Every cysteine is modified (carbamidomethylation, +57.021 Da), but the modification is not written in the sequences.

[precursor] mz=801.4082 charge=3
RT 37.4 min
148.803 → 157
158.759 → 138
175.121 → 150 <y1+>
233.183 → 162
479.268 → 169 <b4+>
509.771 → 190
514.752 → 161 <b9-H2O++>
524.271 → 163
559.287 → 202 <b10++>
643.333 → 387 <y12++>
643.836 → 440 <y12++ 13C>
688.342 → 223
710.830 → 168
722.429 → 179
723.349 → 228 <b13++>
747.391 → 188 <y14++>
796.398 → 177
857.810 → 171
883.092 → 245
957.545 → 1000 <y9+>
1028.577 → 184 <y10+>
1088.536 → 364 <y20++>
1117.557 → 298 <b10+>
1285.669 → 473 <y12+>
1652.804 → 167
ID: LLDHSELTHAPCAPGTLETLAR - 0.90
Mods: only the fixed ones
Formula: C103H168N30O34S
Precursor mass error: -1.3 ppm
Backbone bonds with an ion: 7 of 21
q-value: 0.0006

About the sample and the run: The protease here was trypsin. The spectra come from LTQ Orbitrap Elite, and fragmentation was by HCD.